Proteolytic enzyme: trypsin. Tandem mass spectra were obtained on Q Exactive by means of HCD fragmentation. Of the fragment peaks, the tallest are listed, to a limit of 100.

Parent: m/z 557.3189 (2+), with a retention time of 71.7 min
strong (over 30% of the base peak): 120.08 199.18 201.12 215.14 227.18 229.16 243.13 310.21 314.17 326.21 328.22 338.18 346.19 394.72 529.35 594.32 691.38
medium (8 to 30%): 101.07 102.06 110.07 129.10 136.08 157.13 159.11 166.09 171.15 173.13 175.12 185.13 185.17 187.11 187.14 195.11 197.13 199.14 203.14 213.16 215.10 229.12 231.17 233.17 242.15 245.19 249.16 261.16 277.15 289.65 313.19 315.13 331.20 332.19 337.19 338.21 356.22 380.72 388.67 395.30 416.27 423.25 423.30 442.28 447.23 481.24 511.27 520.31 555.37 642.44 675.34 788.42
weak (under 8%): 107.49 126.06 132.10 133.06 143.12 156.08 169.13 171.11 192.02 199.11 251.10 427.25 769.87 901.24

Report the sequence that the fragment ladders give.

From precursor m/z 557.3189 and charge 2+, the neutral mass comes to 1112.623 Da.

y series, C-terminal end first, starting from the mass of water plus a proton (19.018):
y1 132.10: +113.08 = L/I
y2 229.16: +97.06 = P
y3 326.21: +97.05 = P
y4 423.25: +97.04 = P
y5 520.31: +97.06 = P
End of the y ladder to MH+: 593.32 = a stretch that the mass alone does not identify

Series: b; read from: N-terminus; start: a proton (1.007):
b2 215.14: +214.13 = possibly L/I + T (order not shown)
b4 481.24: +266.10 = possibly E + H (order not shown)
b5 594.32: +113.08 = L/I
b6 691.38: +97.06 = P
b7 788.42: +97.04 = P
From the end of the b ladder to the whole peptide (MH+, less water): 307.20 = a stretch that the mass alone does not identify

Result: <gap 214.13><gap 266.10>LPPPPL, incomplete where a mass is shown. Each L may be isoleucine.

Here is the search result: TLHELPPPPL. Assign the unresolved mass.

The gap of 214.13 is TL, calculated 214.132.
The gap of 266.10 is HE, calculated 266.102.
Peptide mass: 1112.623 Da (calculated).

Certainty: 99%
Fragment assignments:
Imm-E: 102.06
Imm-H: 110.07
y1: 132.10
a2: 187.14
b2-H2O: 197.13
b2: 215.14
y2: 229.16
y3: 326.21
b6-H2O++: 337.19
b6++: 346.19
b7++: 394.72
y4: 423.25
b4: 481.24
y5: 520.31
b5: 594.32
b6: 691.38
b7: 788.42